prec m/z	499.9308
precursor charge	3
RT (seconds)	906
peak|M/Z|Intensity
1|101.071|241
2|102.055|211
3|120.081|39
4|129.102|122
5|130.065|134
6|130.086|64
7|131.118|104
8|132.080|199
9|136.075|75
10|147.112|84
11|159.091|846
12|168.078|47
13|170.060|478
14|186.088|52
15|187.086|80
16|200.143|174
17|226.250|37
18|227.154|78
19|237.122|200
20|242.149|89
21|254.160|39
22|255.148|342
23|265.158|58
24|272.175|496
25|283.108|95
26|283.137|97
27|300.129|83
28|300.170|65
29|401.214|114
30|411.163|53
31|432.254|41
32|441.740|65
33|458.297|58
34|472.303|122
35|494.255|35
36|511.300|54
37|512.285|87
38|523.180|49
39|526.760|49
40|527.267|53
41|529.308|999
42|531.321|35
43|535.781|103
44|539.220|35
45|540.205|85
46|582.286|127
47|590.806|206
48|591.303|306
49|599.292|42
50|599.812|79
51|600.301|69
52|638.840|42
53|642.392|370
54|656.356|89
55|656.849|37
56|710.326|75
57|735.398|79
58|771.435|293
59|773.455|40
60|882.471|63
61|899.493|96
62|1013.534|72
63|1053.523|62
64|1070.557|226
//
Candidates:
  WLQGNQELPREK (0.99)
Modifications: none
Elemental formula: C66H104N20O20
Precursor error: -2.0 ppm
Matched intensity: 65%
Bonds covered: 10 of 11
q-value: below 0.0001
Order not fixed by the main ion series: R10-E11
Annotated peaks: 101.071 immonium Q, 102.055 immonium E, 129.102 y1-H2O, 130.086 y1-NH3, 147.112 y1, 159.091 immonium W, 186.088 int(QG), 242.149 int(LQ), 254.160 int(PR), 265.158 y4^2, 272.175 a2, 300.129 int(QGN), 300.170 b2, 432.254 y3, 441.740 y7-NH3^2, 494.255 precursor-NH3^3, 511.300 y4-H2O, 512.285 y4-NH3, 527.267 y9-NH3^2, 529.308 y4, 535.781 y9^2, 590.806 y10-H2O^2, 591.303 y10-NH3^2, 599.292 b5, 599.812 y10^2, 642.392 y5, 656.356 y11^2, 710.326 b6-NH3, 771.435 y6, 882.471 y7-NH3, 899.493 y7, 1013.534 y8, 1053.523 y9-NH3, 1070.557 y9

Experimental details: enzyme=trypsin. MS/MS acquired on Orbitrap Exploris 480.